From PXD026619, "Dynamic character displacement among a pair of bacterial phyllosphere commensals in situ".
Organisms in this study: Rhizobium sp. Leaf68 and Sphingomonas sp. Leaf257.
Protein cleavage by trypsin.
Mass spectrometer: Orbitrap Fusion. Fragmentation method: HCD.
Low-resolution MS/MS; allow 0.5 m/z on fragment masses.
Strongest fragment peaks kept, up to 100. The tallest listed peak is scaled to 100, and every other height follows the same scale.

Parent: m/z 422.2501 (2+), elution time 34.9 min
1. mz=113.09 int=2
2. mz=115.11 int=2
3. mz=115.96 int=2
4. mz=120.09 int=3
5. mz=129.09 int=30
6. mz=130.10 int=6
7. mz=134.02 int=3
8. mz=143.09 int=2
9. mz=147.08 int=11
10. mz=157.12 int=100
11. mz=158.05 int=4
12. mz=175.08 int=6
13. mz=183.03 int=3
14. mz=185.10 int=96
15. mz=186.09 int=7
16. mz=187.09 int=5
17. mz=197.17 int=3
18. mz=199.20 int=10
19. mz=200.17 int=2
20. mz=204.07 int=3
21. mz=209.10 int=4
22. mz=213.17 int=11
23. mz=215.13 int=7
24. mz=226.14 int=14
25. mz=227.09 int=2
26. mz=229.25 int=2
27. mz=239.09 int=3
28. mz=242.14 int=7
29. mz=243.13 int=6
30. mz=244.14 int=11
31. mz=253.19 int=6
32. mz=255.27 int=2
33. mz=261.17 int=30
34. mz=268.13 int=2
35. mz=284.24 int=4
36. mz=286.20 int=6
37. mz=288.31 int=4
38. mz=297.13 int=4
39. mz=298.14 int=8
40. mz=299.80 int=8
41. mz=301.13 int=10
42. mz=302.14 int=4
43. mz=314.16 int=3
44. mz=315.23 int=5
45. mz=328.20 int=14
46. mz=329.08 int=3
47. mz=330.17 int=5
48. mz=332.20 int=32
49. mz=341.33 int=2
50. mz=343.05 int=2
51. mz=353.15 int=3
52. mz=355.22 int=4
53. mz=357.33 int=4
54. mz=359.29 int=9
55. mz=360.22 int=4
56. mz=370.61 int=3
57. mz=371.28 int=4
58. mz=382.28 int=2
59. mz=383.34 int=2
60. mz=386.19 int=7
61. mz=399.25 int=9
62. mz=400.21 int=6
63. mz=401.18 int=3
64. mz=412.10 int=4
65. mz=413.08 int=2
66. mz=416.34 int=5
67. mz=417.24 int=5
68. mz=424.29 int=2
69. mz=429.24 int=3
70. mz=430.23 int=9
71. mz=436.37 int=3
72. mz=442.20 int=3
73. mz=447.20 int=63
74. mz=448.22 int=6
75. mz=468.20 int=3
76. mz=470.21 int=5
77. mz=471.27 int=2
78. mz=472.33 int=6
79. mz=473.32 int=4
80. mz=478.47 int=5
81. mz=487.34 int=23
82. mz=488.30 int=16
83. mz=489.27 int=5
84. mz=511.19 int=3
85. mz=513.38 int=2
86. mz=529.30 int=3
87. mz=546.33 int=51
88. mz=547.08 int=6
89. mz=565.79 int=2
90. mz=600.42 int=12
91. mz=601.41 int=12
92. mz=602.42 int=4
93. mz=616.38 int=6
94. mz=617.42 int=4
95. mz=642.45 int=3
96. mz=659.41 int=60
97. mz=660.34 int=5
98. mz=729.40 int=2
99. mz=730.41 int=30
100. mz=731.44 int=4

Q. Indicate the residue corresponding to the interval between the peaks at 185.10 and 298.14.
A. The residue matching the gap of 113.04 is leucine or isoleucine (L/I), residue mass 113.08.

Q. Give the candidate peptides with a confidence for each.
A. LALVDANK (almost certain)

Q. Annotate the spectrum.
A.
147.08 → y1
261.17 → y2
332.20 → y3
447.20 → y4
546.33 → y5
659.41 → y6
730.41 → y7
185.10 → b2
298.14 → b3
129.09 → y1-H2O
244.14 → y2-NH3
314.16 → y3-H2O
429.24 → y4-H2O
430.23 → y4-NH3
529.30 → y5-NH3
157.12 → a2
448.22 → y4 13C
660.34 → y6 13C
731.44 → y7 13C

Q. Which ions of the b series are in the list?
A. b2 and b3.